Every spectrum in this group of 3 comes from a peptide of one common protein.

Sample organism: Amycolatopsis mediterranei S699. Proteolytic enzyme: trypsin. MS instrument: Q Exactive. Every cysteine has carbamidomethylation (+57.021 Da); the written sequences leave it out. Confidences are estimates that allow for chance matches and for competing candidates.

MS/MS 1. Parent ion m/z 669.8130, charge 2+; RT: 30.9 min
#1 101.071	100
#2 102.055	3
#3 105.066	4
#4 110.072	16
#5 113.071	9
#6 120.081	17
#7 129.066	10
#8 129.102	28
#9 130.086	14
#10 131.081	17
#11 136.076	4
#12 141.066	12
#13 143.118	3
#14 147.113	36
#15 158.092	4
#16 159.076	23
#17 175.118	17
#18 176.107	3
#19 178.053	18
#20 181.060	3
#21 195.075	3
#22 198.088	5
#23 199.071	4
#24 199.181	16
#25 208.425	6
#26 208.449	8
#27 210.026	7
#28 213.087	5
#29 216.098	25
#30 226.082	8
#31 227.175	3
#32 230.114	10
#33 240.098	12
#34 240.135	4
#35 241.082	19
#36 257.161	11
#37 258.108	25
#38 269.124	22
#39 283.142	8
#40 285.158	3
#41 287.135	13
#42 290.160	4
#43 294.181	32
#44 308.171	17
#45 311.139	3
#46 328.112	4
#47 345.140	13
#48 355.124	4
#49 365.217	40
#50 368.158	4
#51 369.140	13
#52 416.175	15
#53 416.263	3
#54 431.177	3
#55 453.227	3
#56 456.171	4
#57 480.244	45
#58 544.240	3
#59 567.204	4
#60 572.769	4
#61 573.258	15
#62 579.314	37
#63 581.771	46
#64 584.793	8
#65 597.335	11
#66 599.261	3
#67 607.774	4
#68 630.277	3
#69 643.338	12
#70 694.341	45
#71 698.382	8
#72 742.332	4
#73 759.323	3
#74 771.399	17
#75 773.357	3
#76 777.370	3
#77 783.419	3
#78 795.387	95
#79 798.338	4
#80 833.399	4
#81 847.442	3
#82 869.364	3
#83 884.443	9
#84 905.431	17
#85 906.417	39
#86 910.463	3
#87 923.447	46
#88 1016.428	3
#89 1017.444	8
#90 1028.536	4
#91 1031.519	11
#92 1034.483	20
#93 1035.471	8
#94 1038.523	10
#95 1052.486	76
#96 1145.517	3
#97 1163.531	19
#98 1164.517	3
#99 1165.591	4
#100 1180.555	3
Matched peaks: 147.113 (y1), 294.181 (y2), 365.217 (y3), 480.244 (y4), 579.314 (y5), 694.341 (y6), 795.387 (y7), 923.447 (y8), 1052.486 (y9), 1180.555 (y10), 159.076 (b2), 287.135 (b3), 416.175 (b4), 544.240 (b5), 129.102 (y1-H2O), 130.086 (y1-NH3), 777.370 (y7-H2O), 905.431 (y8-H2O), 906.417 (y8-NH3), 453.227 (y8-H2O++), 1034.483 (y9-H2O), 1035.471 (y9-NH3), 1163.531 (y10-NH3), 581.771 (y10-H2O++), 141.066 (b2-H2O), 269.124 (b3-H2O), 131.081 (a2), 198.088 (SQ-H2O internal), 216.098 (SQ internal), 230.114 (QT internal), 240.098 (QE-H2O internal), 258.108 (QE internal), 345.140 (SQE internal), 431.177 (TDVD internal), 101.071 (imm(Q)), 102.055 (imm(E)), 120.081 (imm(F))
Sequences that fit:
- ASQEQTDVDAFK	confident

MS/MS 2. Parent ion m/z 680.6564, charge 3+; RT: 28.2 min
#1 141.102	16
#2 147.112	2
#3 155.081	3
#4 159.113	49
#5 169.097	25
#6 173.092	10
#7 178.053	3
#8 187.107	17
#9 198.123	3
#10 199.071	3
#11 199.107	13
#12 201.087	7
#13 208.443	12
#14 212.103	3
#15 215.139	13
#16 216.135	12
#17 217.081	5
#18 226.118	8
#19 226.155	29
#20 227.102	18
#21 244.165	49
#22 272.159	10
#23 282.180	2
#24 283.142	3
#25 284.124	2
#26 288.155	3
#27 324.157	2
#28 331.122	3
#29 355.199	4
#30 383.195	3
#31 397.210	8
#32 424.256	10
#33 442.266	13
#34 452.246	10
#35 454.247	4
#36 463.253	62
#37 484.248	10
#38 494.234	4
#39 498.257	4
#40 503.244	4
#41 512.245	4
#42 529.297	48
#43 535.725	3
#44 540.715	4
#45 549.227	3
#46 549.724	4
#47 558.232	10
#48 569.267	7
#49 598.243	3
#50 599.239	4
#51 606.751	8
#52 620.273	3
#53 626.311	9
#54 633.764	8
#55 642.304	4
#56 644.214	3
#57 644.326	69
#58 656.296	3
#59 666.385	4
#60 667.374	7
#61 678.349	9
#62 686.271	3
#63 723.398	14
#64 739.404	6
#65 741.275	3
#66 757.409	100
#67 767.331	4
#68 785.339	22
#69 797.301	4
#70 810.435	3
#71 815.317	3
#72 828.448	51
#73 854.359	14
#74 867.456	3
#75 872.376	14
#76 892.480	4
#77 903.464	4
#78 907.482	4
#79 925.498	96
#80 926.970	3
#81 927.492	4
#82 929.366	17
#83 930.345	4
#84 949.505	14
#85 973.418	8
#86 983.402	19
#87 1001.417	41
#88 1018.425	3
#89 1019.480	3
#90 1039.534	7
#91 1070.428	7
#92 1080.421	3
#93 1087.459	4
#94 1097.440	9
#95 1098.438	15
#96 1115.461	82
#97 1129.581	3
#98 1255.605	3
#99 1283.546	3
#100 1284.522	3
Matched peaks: 147.112 (y1), 244.165 (y2), 442.266 (y4), 529.297 (y5), 644.326 (y6), 757.409 (y7), 828.448 (y8), 925.498 (y9), 463.253 (y9++), 1039.534 (y10), 1255.605 (y12), 187.107 (b2), 288.155 (b3), 512.245 (b5), 569.267 (b6), 656.296 (b7), 785.339 (b8), 872.376 (b9), 1001.417 (b10), 1115.461 (b11), 558.232 (b11++), 606.751 (b12++), 1283.546 (b13), 226.155 (y2-H2O), 424.256 (y4-H2O), 626.311 (y6-H2O), 739.404 (y7-H2O), 810.435 (y8-H2O), 907.482 (y9-H2O), 454.247 (y9-H2O++), 169.097 (b2-H2O), 494.234 (b5-H2O), 767.331 (b8-H2O), 854.359 (b9-H2O), 983.402 (b10-H2O), 1097.440 (b11-H2O), 1098.438 (b11-NH3), 549.227 (b11-H2O++), 549.724 (b11-NH3++), 598.243 (b12-NH3++), 633.764 (b13-NH3++), 159.113 (a2), 484.248 (a5), 973.418 (a10), 1087.459 (a11), 199.071 (SE-H2O internal), 199.107 (PT internal), 212.103 (NP internal), 217.081 (SE internal), 282.180 (PAI internal), 283.142 (NPA internal), 331.122 (SEN internal), 383.195 (SPTP internal), 397.210 (PAID internal)
Sequences that fit:
- SVTSHGSESENPAIDSPTPK	confident

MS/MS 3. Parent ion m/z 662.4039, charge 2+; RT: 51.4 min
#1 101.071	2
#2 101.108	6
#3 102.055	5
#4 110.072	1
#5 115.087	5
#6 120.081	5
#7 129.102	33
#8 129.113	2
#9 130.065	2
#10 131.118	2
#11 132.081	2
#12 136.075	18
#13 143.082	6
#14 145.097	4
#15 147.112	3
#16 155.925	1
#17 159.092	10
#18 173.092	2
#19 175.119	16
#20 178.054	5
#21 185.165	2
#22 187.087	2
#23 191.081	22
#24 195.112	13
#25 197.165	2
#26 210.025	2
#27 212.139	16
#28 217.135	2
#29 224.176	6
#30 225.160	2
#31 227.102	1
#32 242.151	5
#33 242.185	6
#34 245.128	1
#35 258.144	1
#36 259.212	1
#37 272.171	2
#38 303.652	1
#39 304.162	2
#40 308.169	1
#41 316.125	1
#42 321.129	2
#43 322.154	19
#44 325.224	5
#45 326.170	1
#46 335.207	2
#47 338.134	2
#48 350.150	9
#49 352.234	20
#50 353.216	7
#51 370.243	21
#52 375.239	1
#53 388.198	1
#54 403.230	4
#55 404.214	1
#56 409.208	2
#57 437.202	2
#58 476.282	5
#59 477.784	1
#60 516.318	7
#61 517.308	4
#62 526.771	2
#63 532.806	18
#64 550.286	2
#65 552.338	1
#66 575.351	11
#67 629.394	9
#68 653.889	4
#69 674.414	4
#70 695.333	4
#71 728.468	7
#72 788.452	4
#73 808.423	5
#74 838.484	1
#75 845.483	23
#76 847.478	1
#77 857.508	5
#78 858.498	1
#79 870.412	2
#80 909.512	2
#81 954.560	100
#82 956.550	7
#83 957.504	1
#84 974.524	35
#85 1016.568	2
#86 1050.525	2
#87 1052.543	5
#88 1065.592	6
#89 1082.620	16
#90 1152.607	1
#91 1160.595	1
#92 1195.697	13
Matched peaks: 175.119 (y1), 304.162 (y2), 403.230 (y3), 516.318 (y4), 629.394 (y5), 728.468 (y6), 857.508 (y7), 954.560 (y8), 477.784 (y8++), 1082.620 (y9), 1195.697 (y10), 242.185 (b2), 370.243 (b3), 575.351 (b10++), 1065.592 (y9-NH3), 532.806 (y9-H2O++), 224.176 (b2-H2O), 225.160 (b2-NH3), 352.234 (b3-H2O), 353.216 (b3-NH3), 101.108 (a1), 653.889 (precursor-NH3++), 227.102 (PE internal), 242.151 (LQ internal), 326.170 (PEV internal), 552.338 (PEVLL internal), 101.071 (imm(Q)), 102.055 (imm(E)), 129.113 (imm(R))
Sequences that fit:
- KLQPEVLLVER	confident

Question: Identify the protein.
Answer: Catalase-peroxidase (katG, A0A9R0NXZ1).

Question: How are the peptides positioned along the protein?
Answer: SVTSHGSESENPAIDSPTPK (28-47), ASQEQTDVDAFK (590-601), KLQPEVLLVER (619-629).

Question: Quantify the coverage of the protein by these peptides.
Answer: 43 of 757 residues (6%).